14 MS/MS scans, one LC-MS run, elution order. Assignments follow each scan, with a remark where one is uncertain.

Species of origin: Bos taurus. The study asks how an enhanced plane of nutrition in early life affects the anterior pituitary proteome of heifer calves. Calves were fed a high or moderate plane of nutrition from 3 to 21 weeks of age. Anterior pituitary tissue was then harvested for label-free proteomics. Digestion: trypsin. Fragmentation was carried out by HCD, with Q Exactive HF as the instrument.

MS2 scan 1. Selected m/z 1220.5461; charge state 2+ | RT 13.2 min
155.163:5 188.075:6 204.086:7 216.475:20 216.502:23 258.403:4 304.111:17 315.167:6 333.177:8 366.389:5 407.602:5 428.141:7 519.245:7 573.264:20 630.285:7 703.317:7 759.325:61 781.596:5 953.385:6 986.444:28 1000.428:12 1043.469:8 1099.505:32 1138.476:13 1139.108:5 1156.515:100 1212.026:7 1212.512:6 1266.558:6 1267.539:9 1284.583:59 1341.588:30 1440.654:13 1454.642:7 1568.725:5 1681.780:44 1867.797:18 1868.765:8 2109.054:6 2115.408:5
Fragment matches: {"333.177": "y3+ +EGK", "519.245": "y5+ +GE", "703.317": "y7+ +PS", "986.444": "y10+ +P[Oxidation]P[Oxidation]G", "1043.469": "y11+ +G", "1341.588": "y14+ +GQP[Oxidation]", "1440.654": "y15+ +V", "1568.725": "y17+ +GA", "1681.780": "y18+ +P[Oxidation]", "1867.797": "y20+ +GE", "573.264": "b6+", "630.285": "b7+ +G", "759.325": "b8+ +E", "1000.428": "b11+ +P[Oxidation]GA", "1099.505": "b12+ +V", "1156.515": "b13+ +G", "1284.583": "b14+ +Q", "1454.642": "b16+ +P[Oxidation]G", "315.167": "y3-H2O+", "428.141": "b5-NH3+", "1266.558": "b14-H2O+", "1267.539": "b14-NH3+", "1138.476": "b25-H2O++", "1212.026": "prec-NH3++"}
Best hit: GESGNKGEP[Oxidation]GAVGQP[Oxidation]GP[Oxidation]P[Oxidation]GPSGEEGK - likely; alternatively GESGNKGEP[Oxidation]GAVGQP[Oxidation]GPP[Oxidation]GP[Oxidation]SGEEGK - long shot
Too few site-determining ions to place the modification firmly.
Measured neutral mass: 2439.078 Da

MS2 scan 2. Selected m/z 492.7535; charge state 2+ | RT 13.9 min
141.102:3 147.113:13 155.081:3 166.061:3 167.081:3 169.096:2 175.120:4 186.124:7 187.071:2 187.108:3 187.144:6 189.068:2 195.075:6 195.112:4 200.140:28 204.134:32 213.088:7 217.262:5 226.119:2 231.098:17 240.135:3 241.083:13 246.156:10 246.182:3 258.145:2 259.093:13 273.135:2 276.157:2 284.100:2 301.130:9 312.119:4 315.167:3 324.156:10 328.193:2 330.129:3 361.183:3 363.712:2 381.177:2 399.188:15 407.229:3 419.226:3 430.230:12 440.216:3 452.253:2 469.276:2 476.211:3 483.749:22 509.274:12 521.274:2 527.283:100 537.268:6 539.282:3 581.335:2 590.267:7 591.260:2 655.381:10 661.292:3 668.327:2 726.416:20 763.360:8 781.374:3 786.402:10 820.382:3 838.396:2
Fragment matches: {"147.113": "y1+ +K", "204.134": "y2+ +G", "430.230": "y4+ +PE", "527.283": "y5+ +P", "655.381": "y6+ +K", "328.193": "y6++", "726.416": "y7+ +A", "363.712": "y7++", "259.093": "b2+ +EE", "330.129": "b3+ +A", "781.374": "b7+", "838.396": "b8+ +G", "186.124": "y2-H2O+", "187.108": "y2-NH3+", "315.167": "y3-H2O+", "509.274": "y5-H2O+", "419.226": "y8-H2O++", "241.083": "b2-H2O+", "312.119": "b3-H2O+", "440.216": "b4-H2O+", "537.268": "b5-H2O+", "763.360": "b7-H2O+", "820.382": "b8-H2O+", "231.098": "a2+", "483.749": "prec-H2O++", "187.071": "int. EG", "195.112": "int. PP", "200.140": "int. AK", "324.156": "int. PPE", "381.177": "int. PPEG", "452.253": "int. KPPE"}
Best hit: EEAKPPEGK - near certain
Chemical formula: C42H69N11O16
Organism: Bos taurus
Measured neutral mass: 983.492 Da

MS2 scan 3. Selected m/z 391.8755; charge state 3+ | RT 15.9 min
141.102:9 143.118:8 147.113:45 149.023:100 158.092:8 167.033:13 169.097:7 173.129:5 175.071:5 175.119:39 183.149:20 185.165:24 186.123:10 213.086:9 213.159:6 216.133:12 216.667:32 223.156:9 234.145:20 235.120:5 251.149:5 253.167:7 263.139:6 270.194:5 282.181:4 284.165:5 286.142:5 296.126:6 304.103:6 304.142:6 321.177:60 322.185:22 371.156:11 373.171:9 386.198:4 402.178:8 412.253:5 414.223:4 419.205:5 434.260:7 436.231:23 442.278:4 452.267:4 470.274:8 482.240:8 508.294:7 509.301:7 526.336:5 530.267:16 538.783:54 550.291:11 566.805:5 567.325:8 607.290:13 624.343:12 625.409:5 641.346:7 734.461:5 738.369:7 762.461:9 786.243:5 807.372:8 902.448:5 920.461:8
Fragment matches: {"175.119": "y1+ +R", "322.185": "y2+ +F", "436.231": "y3+ +N", "607.290": "y5+ +GN", "807.372": "y7+ +AE", "482.240": "y8++ +R", "538.783": "y9++ +L", "567.325": "b5+", "284.165": "b5++", "624.343": "b6+ +G", "158.092": "y1-NH3+", "419.205": "y3-NH3+", "530.267": "y9-NH3++", "550.291": "b5-NH3+", "183.149": "a2+", "386.198": "prec-NH3+++", "470.274": "int. LRAE"}
Best hit: PLRAEGNNFR - near certain
Chemical formula: C50H80N18O15
Organism: Bos taurus
Measured neutral mass: 1172.605 Da

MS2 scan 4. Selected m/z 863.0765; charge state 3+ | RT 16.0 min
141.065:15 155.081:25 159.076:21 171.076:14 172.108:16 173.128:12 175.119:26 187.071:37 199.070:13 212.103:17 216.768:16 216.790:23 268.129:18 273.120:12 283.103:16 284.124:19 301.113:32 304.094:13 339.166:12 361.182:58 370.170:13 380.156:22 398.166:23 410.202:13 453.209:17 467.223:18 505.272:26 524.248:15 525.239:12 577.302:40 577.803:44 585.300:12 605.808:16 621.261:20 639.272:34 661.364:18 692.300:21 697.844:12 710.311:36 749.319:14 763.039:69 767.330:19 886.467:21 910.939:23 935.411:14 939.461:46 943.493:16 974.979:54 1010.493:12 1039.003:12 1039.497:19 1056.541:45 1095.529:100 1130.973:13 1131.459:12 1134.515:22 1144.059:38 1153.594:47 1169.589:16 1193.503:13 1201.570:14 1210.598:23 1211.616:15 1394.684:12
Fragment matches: nothing assigned
Best hit: no peptide assigned
Measured neutral mass: 2586.208 Da

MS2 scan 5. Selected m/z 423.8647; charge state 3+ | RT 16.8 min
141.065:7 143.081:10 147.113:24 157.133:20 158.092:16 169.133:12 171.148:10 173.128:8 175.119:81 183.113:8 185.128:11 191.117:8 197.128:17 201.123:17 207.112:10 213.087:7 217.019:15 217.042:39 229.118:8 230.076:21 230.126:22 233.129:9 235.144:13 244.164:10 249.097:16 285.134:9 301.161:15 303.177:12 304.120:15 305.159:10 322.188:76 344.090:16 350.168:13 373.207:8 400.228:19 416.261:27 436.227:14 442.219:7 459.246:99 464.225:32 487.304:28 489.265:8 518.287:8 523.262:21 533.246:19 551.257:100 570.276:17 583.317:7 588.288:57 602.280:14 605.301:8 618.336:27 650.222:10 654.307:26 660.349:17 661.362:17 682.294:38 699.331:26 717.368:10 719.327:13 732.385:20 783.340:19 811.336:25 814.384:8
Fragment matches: {"175.119": "y1+ +R", "322.188": "y2+ +F", "459.246": "y3+ +H", "230.126": "y3++", "588.288": "y4+ +E", "719.327": "y5+ +M", "301.161": "b2+ +[Carbamidomethyl]-RS", "464.225": "b3+ +Y", "551.257": "b4+ +S", "682.294": "b5+ +M", "811.336": "b6+ +E", "158.092": "y1-NH3+", "305.159": "y2-NH3+", "442.219": "y3-NH3+", "570.276": "y4-H2O+", "533.246": "b4-H2O+", "436.227": "a3+", "523.262": "a4+", "654.307": "a5+", "783.340": "a6+", "285.134": "int. HF"}
Best hit: [Carbamidomethyl]-RSYSMEHFR - likely
Measured neutral mass: 1268.572 Da

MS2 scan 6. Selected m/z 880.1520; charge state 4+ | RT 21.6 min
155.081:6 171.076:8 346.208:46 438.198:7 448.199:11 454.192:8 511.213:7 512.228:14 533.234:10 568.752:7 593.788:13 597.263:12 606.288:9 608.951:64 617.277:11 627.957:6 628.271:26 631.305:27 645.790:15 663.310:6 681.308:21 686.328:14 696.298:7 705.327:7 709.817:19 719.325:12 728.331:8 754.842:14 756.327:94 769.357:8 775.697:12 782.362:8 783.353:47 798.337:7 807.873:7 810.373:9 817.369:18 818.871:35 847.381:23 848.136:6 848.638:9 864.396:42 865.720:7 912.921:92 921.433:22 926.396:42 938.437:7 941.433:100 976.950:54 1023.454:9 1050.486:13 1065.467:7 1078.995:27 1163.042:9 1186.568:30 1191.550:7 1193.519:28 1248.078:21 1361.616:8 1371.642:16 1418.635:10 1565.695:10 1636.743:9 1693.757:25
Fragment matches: {"346.208": "y4+", "631.305": "y7+ +P[Oxidation]GD", "817.369": "y9+ +GE", "1186.568": "y13+", "593.788": "y13++", "1371.642": "y15+ +GQ", "686.328": "y15++", "807.873": "y18++ +GAD", "864.396": "y19++ +P[Oxidation]", "912.921": "y20++ +P", "608.951": "y20+++", "941.433": "y21++ +G", "627.957": "y21+++", "976.950": "y22++ +A", "1050.486": "y23++ +F", "1078.995": "y24++ +G", "1163.042": "y26++ +PA", "775.697": "y26+++", "1191.550": "y27++ +G", "1248.078": "y28++ +P[Oxidation]", "921.433": "y31+++ +P[Oxidation]GP", "848.136": "y37++++", "756.327": "b8+", "926.396": "b10+ +P[Oxidation]G", "1023.454": "b11+ +P", "512.228": "b11++", "568.752": "b12++ +P[Oxidation]", "1193.519": "b13+ +G", "597.263": "b13++", "645.790": "b14++ +P", "1361.616": "b15+ +A", "681.308": "b15++", "1418.635": "b16+ +G", "709.817": "b16++", "1565.695": "b17+ +F", "783.353": "b17++", "1636.743": "b18+ +A", "818.871": "b18++", "1693.757": "b19+ +G", "847.381": "b19++", "1065.467": "b24-NH3++", "728.331": "a8+", "155.081": "int. GP", "171.076": "int. P[Oxidation]G", "438.198": "int. P[Oxidation]GPP[Oxidation]G", "454.192": "int. PP[Oxidation]GAD", "511.213": "int. PP[Oxidation]GADG", "628.271": "int. P[Oxidation]GDRGE"}
Best hit: GAP[Oxidation]GDRGEP[Oxidation]GPP[Oxidation]GPAGFAGPP[Oxidation]GADGQP[Oxidation]GAKGEP[Oxidation]GDAGAK - long shot
Measured neutral mass: 3516.579 Da

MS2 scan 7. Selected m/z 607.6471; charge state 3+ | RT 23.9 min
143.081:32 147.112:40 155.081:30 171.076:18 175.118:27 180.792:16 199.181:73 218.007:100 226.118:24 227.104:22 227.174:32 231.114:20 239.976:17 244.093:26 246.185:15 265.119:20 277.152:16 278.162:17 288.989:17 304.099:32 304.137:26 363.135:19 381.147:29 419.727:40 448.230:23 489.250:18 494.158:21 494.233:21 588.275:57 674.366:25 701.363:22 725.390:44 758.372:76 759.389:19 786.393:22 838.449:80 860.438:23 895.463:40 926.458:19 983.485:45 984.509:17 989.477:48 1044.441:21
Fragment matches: {"175.118": "y1+ +R", "278.162": "y5++", "725.390": "y7+ +P[Oxidation]G", "838.449": "y8+ +P[Oxidation]", "419.727": "y8++", "895.463": "y9+ +G", "448.230": "y9++", "588.275": "b6+", "701.363": "b7+ +I", "758.372": "b8+ +G", "926.458": "b10+ +PA", "983.485": "b11+ +G", "226.118": "int. GPA"}
Best hit: RGSTGEIGPAGP[Oxidation]P[Oxidation]GPP[Oxidation]GLR - long shot
Measured neutral mass: 1819.919 Da

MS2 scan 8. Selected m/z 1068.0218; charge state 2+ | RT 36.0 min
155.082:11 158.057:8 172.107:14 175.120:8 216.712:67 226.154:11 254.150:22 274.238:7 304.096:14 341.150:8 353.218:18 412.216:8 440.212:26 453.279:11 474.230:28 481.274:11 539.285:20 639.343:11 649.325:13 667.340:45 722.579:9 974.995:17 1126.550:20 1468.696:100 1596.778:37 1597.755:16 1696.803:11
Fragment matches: {"175.120": "y1+ +R", "474.230": "y4+ +P[Oxidation]GE", "1126.550": "y12+", "1468.696": "y16+", "1596.778": "y18+ +GA", "974.995": "y22++", "341.150": "b4+", "440.212": "b5+ +V", "539.285": "b6+ +V", "667.340": "b8+ +GA", "649.325": "b8-H2O+", "155.082": "int. PG", "254.150": "int. PGV", "353.218": "int. PGVV", "481.274": "int. PGVVGA"}
Best hit: GEPGVVGAP[Oxidation]GTAGPSGPSGLP[Oxidation]GER - long shot
Measured neutral mass: 2134.029 Da

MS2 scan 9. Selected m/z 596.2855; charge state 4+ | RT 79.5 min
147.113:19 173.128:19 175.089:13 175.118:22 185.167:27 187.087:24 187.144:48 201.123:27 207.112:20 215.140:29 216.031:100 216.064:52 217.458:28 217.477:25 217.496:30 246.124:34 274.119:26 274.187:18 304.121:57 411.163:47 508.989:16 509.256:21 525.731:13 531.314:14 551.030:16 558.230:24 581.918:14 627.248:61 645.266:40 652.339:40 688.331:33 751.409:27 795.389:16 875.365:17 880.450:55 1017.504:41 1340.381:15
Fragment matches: {"175.118": "y1+ +R", "652.339": "y5+", "751.409": "y6+ +V", "880.450": "y7+ +E", "1017.504": "y8+ +H", "509.256": "y8++", "688.331": "y12++", "795.389": "y14++ +TL", "411.163": "b4+", "558.230": "b5+ +F", "645.266": "b6+ +S", "627.248": "b6-H2O+", "875.365": "b8-H2O+"}
Best hit: HSDAFSFTLSDGVHEVTQTFR at M+1 - near certain
Chemical formula: C105H153N29O35
Organism: Bos taurus
Measured neutral mass: 2381.113 Da (M+1 peak)

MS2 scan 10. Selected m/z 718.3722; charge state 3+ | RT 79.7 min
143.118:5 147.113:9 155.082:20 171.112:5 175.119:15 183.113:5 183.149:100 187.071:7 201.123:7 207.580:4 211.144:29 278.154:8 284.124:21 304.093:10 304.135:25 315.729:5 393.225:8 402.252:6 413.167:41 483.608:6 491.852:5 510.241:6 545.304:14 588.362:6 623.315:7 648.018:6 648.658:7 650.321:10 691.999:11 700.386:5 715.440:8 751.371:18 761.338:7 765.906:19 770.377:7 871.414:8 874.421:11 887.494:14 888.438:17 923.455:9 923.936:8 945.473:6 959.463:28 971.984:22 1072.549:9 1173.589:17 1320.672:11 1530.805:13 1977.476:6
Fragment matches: {"175.119": "y1+ +R", "393.225": "y3+ +AF", "650.321": "y5+ +QE", "751.371": "y6+ +T", "888.438": "y7+ +H", "959.463": "y8+ +A", "1072.549": "y9+ +I", "1173.589": "y10+ +T", "1320.672": "y11+ +F", "1530.805": "y13+ +PL", "765.906": "y13++", "923.455": "y16++ +GEE", "971.984": "y17++ +P", "211.144": "b2+ +PL", "623.315": "b6+", "871.414": "y7-NH3+", "183.149": "a2+", "155.082": "int. PG", "187.071": "int. GE", "284.124": "int. PGE", "413.167": "int. PGEE"}
Best hit: PLPGEEPLFTIAHTQEAFR - near certain
Chemical formula: C99H149N25O29
Organism: Bos taurus
Measured neutral mass: 2152.095 Da

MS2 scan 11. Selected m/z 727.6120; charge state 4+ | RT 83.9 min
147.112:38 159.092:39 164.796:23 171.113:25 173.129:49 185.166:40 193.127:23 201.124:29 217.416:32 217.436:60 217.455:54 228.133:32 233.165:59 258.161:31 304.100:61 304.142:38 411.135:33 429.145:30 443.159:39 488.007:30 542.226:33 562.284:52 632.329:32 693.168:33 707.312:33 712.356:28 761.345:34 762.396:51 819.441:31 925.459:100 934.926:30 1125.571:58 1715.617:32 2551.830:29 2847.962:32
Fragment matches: {"147.112": "y1+ +K", "562.284": "y5+", "762.396": "y7+ +SL", "925.459": "y8+ +Y", "1125.571": "y10+ +SL", "761.345": "b15++", "201.124": "y2-NH3+"}
Best hit: KGYGLC[Carbamidomethyl]HGTAGNAYAFLSLYSLTQDAK at M+1 - very likely
Chemical formula: C130H196N34O40S
Organism: Bos taurus
Measured neutral mass: 2906.419 Da (M+1 peak)

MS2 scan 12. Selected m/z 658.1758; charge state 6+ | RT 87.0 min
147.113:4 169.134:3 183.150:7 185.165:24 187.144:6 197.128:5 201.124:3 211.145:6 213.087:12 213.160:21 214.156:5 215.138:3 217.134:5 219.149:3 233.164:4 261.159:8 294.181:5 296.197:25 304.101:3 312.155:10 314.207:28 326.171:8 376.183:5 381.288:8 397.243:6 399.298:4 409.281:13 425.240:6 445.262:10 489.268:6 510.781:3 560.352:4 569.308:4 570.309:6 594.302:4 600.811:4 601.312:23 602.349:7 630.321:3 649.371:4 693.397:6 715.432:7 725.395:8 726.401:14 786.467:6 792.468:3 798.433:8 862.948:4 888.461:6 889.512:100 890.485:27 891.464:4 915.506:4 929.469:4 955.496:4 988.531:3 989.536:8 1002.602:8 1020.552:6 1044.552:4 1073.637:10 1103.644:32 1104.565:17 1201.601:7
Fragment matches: {"489.268": "y4+", "725.395": "y6+ +VH", "1020.552": "y9+ +PPT", "510.781": "y9++", "570.309": "y10-H2O++", "726.401": "y6+ iso1"}
Best hit: GVPVLHLIATPFPSVWHTSDDSEANLHPPTVHNLSR at M+3 - long shot
Measured neutral mass: 3943.011 Da (M+3 peak)

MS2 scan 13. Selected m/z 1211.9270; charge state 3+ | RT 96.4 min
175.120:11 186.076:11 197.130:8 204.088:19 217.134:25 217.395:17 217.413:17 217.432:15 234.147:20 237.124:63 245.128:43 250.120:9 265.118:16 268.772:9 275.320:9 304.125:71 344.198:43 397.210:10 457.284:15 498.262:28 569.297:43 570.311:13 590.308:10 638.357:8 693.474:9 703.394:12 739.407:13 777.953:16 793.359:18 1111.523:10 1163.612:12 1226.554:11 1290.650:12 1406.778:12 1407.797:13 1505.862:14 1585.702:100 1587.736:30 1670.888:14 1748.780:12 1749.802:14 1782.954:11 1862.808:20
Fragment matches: {"234.147": "y2+ +SK", "397.210": "y3+ +Y", "498.262": "y4+ +T", "569.297": "y5+ +A", "739.407": "y7+ +GI", "1111.523": "y10+ +DEQ", "1226.554": "y11+ +D", "1585.702": "y14+ +PFD", "793.359": "y14++", "1748.780": "y15+ +Y", "1862.808": "y16+ +N", "265.118": "b2+ +TY", "1670.888": "b16+", "590.308": "b5-H2O+", "703.394": "b6-H2O+", "237.124": "a2+", "217.134": "int. PF-CO", "245.128": "int. PF", "344.198": "int. PFV", "457.284": "int. PFVL"}
Best hit: TYPFVLSANLHGGTLVVNYPFDDDEQGIATYSK at M+2 - very likely
Chemical formula: C166H243N39O53
Organism: Bos taurus
Measured neutral mass: 3632.759 Da (M+2 peak)

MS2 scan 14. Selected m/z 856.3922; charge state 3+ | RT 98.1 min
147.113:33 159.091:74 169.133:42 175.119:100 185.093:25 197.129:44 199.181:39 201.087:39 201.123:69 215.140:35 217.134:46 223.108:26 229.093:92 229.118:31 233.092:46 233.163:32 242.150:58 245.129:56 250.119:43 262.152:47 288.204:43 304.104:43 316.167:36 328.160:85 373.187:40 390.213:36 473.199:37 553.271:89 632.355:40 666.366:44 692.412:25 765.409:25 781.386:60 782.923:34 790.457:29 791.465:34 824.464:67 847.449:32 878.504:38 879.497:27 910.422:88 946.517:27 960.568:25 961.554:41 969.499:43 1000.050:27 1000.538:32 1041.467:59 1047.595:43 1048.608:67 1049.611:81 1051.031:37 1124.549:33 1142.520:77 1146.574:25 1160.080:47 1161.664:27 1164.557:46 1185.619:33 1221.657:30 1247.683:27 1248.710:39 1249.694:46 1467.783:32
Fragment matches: {"175.119": "y1+ +R", "262.152": "y2+ +S", "390.213": "y3+ +Q", "553.271": "y4+ +Y", "666.366": "y5+ +I", "781.386": "y6+ +D", "910.422": "y7+ +E", "1041.467": "y8+ +M", "1142.520": "y9+ +T", "473.199": "b5+", "245.129": "y2-NH3+", "373.187": "y3-NH3+"}
Best hit: TADGQPFQLMSTFTMEDIYQSR at M+1 - very likely
Chemical formula: C111H168N28O38S2
Organism: Bos taurus
Measured neutral mass: 2566.155 Da (M+1 peak)